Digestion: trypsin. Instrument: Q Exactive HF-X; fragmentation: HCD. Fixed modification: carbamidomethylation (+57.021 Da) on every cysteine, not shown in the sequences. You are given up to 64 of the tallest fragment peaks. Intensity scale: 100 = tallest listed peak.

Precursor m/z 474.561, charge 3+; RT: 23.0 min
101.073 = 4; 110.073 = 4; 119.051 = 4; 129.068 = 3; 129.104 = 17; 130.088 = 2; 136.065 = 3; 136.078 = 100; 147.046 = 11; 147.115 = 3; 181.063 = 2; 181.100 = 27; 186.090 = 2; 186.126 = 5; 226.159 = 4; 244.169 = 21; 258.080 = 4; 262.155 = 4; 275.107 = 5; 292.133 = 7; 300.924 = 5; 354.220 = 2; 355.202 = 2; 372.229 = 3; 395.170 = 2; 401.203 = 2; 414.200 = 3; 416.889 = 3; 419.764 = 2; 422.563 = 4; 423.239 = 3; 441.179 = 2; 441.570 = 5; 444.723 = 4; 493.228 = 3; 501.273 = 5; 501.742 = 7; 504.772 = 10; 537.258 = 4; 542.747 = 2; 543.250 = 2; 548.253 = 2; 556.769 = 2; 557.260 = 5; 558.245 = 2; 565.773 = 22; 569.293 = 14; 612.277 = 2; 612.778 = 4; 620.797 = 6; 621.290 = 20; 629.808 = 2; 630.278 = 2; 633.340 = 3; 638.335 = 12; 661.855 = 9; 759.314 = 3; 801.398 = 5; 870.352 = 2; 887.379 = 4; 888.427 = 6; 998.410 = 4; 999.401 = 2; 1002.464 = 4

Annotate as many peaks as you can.
147.115: y1 +K
244.169: y2 +P
372.229: y3 +Q
501.273: y4 +E
638.335: y5 +H
801.398: y6 +Y
401.203: y6(2+)
888.427: y7 +S
444.723: y7(2+)
501.742: y8(2+) +N
537.258: y9(2+) +A
565.773: y10(2+) +G
629.808: y11(2+) +Q
292.133: b2 +YQ
129.104: y1-H2O
130.088: y1-NH3
226.159: y2-H2O
354.220: y3-H2O
355.202: y3-NH3
493.228: y8-NH3(2+)
556.769: y10-H2O(2+)
557.260: y10-NH3(2+)
620.797: y11-H2O(2+)
621.290: y11-NH3(2+)
275.107: b2-NH3
129.068: internal GA
186.090: internal QG
395.170: internal HEQ
101.073: imm. Q
110.073: imm. H
136.078: imm. Y

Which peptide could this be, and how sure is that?
YQGANSYHEQPK (very high)

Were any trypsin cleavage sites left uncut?
None present.